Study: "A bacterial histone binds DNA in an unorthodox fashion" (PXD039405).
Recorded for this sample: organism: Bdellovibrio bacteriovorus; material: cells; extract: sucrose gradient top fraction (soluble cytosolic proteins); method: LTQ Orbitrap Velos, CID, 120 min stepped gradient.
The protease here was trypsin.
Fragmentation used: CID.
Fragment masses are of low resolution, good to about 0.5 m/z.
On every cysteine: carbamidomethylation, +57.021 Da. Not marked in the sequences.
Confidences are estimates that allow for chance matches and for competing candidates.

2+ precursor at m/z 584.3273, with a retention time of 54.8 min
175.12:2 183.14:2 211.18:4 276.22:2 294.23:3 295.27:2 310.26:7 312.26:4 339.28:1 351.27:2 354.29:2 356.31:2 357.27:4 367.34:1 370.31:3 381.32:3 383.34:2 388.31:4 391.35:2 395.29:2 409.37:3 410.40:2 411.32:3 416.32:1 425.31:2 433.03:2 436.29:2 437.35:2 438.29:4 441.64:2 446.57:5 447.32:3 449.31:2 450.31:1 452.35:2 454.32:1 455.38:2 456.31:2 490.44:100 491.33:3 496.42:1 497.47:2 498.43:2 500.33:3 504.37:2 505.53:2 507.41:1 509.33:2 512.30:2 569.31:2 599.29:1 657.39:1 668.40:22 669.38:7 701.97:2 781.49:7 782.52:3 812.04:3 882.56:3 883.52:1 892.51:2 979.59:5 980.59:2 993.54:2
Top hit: TSPTLVGSIHR
How sure: firm
Modified residues: none | Formula: C50H86N16O16 | Theoretical neutral mass: 1166.6408 Da | Share of listed intensity explained: 62% | Bond coverage: 9 of 10 | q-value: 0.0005 | Observed mass: 1166.640 Da
Marked peaks: 175.12 [y1] | 294.23 [y2-18] | 312.26 [y2] | 425.31 [y3] | 490.44 [y9^2+] | 500.33 [b5] | 512.30 [y4] | 569.31 [y5] | 668.40 [y6] | 669.38 [y6 isotope] | 781.49 [y7] | 782.52 [y7 isotope] | 882.56 [y8] | 883.52 [y8 isotope] | 979.59 [y9] | 980.59 [y9 isotope] | 993.54 [b10]